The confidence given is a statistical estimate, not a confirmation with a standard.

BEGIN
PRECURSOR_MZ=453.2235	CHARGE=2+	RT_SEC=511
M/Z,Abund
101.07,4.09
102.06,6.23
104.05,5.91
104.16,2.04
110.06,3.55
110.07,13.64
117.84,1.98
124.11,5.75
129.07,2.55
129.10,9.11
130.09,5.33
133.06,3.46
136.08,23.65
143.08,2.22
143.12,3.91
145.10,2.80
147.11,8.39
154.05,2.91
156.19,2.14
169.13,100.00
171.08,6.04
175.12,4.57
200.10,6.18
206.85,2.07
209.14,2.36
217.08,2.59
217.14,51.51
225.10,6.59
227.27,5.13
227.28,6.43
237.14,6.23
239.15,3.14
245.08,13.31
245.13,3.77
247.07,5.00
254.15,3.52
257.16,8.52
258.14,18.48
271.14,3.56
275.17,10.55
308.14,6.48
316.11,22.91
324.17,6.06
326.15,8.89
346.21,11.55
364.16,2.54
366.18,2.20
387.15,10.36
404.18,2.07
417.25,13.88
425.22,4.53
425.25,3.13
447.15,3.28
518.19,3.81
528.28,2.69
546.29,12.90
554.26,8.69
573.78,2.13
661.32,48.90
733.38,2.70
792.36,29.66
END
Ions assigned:
* 147.11 = y1+
* 275.17 = y2+
* 346.21 = y3+
* 417.25 = y4+
* 546.29 = y5+
* 661.32 = y6+
* 792.36 = y7+
* 245.13 = b2+
* 129.10 = y1-H2O+
* 130.09 = y1-NH3+
* 257.16 = y2-H2O+
* 258.14 = y2-NH3+
* 528.28 = y5-H2O+
* 217.14 = a2+
* 271.14 = int. AAQ
* 316.11 = int. DEA
* 387.15 = int. DEAA
* 447.15 = int. MDEA
* 101.07 = imm(Q)
* 102.06 = imm(E)
* 104.05 = imm(M)
Match: LMDEAAQK 99%
PTMs: none; Molecular formula: C37H64N10O14S; Monoisotopic mass: 904.4324 Da; Error: +0.0 ppm; Matched intensity: 50%; Bond coverage: 7 of 7; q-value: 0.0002; Residues the ladder does not order: none

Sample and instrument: Enzyme: trypsin. Fragmentation was done with HCD.